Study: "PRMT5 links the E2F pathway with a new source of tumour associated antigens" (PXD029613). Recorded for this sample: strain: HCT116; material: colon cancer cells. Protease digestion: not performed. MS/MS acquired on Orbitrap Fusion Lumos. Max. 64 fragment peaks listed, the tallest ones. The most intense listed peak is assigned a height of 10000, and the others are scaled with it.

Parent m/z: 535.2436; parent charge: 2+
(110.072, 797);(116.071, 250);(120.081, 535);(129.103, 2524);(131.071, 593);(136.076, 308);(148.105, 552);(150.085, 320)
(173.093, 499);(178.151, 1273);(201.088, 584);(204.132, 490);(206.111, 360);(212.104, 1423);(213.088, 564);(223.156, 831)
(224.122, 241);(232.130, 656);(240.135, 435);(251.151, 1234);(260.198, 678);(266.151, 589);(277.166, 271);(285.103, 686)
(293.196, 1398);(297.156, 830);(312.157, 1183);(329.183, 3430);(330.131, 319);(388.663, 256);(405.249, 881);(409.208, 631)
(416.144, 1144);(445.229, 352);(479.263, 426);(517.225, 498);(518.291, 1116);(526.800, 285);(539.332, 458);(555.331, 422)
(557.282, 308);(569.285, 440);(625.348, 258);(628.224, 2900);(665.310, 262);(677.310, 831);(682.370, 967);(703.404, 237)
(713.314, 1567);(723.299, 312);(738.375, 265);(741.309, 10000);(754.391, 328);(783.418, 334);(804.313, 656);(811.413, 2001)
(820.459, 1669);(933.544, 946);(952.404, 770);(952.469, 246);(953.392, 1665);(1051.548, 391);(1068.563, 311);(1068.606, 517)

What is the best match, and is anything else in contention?
HM[+15.9949]MPDLPNV (prob. 0.95)

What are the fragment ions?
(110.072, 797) H immonium;(116.071, 250) n/a;(120.081, 535) n/a;(129.103, 2524) n/a;(131.071, 593) n/a;(136.076, 308) n/a;(148.105, 552) n/a;(150.085, 320) n/a
(173.093, 499) n/a;(178.151, 1273) n/a;(201.088, 584) n/a;(204.132, 490) n/a;(206.111, 360) n/a;(212.104, 1423) n/a;(213.088, 564) n/a;(223.156, 831) n/a
(224.122, 241) n/a;(232.130, 656) y2+;(240.135, 435) n/a;(251.151, 1234) n/a;(260.198, 678) n/a;(266.151, 589) n/a;(277.166, 271) n/a;(285.103, 686) b2+
(293.196, 1398) n/a;(297.156, 830) n/a;(312.157, 1183) y3-NH3+;(329.183, 3430) y3+;(330.131, 319) n/a;(388.663, 256) n/a;(405.249, 881) n/a;(409.208, 631) n/a
(416.144, 1144) b3+;(445.229, 352) n/a;(479.263, 426) n/a;(517.225, 498) n/a;(518.291, 1116) n/a;(526.800, 285) n/a;(539.332, 458) n/a;(555.331, 422) n/a
(557.282, 308) n/a;(569.285, 440) n/a;(625.348, 258) n/a;(628.224, 2900) b5+;(665.310, 262) n/a;(677.310, 831) b6-CH4SO+;(682.370, 967) n/a;(703.404, 237) n/a
(713.314, 1567) a6+;(723.299, 312) b6-H2O+;(738.375, 265) n/a;(741.309, 10000) b6+;(754.391, 328) n/a;(783.418, 334) n/a;(804.313, 656) n/a;(811.413, 2001) n/a
(820.459, 1669) n/a;(933.544, 946) n/a;(952.404, 770) b8+;(952.469, 246) n/a;(953.392, 1665) n/a;(1051.548, 391) n/a;(1068.563, 311) n/a;(1068.606, 517) n/a
Likely co-fragmented peptide: HLFGNLEKL, 2+, precursor 535.80. Ions: 251.151 b2+ | 260.198 y2+ | 569.285 b5+ | 682.370 b6+ | 811.413 b7+ | 820.459 y7+ | 933.544 y8+